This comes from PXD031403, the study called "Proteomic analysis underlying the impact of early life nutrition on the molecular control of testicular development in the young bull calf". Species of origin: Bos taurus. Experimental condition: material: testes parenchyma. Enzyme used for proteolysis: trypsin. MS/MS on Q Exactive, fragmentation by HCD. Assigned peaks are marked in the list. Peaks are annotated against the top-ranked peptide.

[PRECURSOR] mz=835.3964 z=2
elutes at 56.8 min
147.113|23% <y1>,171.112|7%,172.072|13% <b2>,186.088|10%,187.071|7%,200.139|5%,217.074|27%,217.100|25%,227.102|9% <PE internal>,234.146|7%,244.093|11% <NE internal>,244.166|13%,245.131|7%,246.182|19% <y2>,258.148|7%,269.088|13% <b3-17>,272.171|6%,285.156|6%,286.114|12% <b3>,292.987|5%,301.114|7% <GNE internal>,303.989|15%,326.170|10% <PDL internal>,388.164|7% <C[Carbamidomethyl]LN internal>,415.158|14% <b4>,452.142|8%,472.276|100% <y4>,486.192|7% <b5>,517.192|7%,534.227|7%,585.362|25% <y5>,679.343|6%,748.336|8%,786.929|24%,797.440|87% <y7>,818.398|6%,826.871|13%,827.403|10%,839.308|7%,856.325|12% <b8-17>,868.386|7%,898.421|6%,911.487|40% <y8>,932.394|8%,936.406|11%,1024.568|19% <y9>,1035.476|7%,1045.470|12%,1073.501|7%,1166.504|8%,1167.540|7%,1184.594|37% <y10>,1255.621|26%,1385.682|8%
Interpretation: NGNEAC[Carbamidomethyl]LNPDLPEVK (0.99)
Calculated mass: 1668.7777 Da; Precursor error: +0.3 ppm; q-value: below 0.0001; Observed mass: 1668.778 Da; Order not fixed by the main ion series: N1-G2, P9-D10, P12-E13